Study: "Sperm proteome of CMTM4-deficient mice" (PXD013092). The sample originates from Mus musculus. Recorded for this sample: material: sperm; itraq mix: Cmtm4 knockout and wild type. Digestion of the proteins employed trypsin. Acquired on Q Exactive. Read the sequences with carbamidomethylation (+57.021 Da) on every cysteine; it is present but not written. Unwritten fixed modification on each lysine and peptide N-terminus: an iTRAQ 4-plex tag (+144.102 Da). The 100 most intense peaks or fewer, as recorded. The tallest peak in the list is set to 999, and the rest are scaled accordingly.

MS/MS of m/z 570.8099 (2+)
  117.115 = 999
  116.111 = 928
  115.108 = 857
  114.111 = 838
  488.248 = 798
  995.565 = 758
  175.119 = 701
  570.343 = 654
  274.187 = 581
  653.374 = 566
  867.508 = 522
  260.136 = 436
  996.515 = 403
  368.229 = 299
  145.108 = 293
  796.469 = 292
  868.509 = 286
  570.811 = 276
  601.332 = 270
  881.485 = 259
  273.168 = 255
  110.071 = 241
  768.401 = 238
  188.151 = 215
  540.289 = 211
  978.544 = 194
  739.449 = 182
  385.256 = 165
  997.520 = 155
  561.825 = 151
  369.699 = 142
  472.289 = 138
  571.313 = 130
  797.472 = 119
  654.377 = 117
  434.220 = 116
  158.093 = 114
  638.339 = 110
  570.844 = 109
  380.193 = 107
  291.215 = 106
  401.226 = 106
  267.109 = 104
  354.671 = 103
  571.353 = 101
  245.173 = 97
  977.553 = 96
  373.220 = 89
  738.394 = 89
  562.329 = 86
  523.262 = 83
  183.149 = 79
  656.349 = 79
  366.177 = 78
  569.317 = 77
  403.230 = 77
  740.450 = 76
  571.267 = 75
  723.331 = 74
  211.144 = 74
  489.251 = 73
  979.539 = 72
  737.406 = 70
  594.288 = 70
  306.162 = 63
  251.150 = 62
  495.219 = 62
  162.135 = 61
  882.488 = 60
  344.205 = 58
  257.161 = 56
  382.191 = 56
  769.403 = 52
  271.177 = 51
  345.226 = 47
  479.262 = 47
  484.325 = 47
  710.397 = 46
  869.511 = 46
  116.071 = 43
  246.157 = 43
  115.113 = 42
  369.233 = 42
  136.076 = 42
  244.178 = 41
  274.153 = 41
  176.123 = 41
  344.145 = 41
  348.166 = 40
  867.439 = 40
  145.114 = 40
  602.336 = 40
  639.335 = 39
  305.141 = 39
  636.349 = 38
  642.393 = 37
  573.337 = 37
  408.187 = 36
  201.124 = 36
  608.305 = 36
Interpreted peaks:
175.12  y1+ +R
274.19  y2+ +V
403.23  y3+ +E
540.29  y4+ +H
653.37  y5+ +I
768.40  y6+ +D
881.49  y7+ +I
260.14  b1+ +D
373.22  b2+ +I
488.25  b3+ +D
601.33  b4+ +I
738.39  b5+ +H
369.70  b5++
867.44  b6+ +E
434.22  b6++
158.09  y1-NH3+
257.16  y2-NH3+
523.26  y4-NH3+
636.35  y5-NH3+
345.23  a2+
573.34  a4+
710.40  a5+
570.81  p++
251.15  IH internal
267.11  HE internal
366.18  DIH internal
380.19  IHE internal
479.26  IDIH internal
495.22  DIHE internal
110.07  imm H
145.11  cleaved tag
114.11  reporter
115.11  reporter
115.11  reporter
116.11  reporter
117.12  reporter
176.12  y1+ 13C
489.25  b3+ 13C
571.31  p++ 13C
602.34  b4+ 13C
654.38  y5+ 13C
769.40  y6+ 13C
882.49  y7+ 13C
Peptide call: DIDIHEVR, very strong
Chemical formula: C46[13C]3H81N14[15N]O16 | Precursor mass error: -0.4 ppm | Explained intensity: 59% | Protein: Heterogeneous nuclear ribonucleoprotein U (Hnrnpu, Q8VEK3) | Taxon: Mus musculus | Order not fixed by the main ion series: none